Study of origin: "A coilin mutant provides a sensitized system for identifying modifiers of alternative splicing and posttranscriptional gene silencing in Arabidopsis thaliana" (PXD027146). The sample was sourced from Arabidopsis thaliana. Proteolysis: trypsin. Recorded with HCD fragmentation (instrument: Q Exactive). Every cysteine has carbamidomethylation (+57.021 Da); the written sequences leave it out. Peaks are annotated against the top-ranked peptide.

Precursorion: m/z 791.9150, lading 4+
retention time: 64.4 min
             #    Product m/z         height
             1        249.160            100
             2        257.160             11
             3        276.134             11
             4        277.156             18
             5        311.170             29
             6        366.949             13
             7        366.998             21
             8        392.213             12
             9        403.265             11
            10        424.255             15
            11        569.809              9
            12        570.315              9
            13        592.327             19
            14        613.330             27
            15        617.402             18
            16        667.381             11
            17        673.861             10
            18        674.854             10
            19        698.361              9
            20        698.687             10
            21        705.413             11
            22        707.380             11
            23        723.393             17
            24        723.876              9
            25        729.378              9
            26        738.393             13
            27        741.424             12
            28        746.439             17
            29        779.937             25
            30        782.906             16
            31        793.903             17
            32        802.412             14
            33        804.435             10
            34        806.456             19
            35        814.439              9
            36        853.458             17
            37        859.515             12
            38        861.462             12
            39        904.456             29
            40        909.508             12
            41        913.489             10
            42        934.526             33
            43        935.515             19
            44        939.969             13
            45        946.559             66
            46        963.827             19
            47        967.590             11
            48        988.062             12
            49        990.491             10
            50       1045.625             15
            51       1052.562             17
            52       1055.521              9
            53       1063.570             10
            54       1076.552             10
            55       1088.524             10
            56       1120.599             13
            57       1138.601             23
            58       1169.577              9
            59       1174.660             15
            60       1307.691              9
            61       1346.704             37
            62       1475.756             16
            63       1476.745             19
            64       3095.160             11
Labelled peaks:
y3 +KQK 403.265
y5 +TL 617.402
y6 +E 746.439
y7 +L 859.515
y8 +S 946.559
y9 +V 1045.625
y10 +E 1174.660
y12 +GD 1346.704
y12++ 673.861
y13 +E 1475.756
y13++ 738.393
y14++ +Q 802.412
y16++ +GF 904.456
y17++ +A 939.969
y18++ +T 990.491
b2 +YL 277.156
y2-H2O 257.160
y13-H2O++ 729.378
y14-NH3++ 793.903
a2 249.160
internal-FQ 276.134
internal-PVN 311.170
internal-LPVN 424.255
internal-PVNIKD 667.381
ID: YLPVNIKDIETAGFQEGDEVSLETLKQK
P(correct): 99%
Other candidates: none
PTMs: none | Precursor error: +0.6 ppm | Explained intensity: 48% | Bonds covered: 14 of 27 | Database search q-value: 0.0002 | Protein: Large ribosomal subunit protein uL15c (RPL15, P25873) | Protein positions: 158-185 | Taxon: Arabidopsis thaliana | Residues whose order the peaks leave open: Y1-L2, P3-E10, G13-F14, G17-D18, T24-L25, K26-K28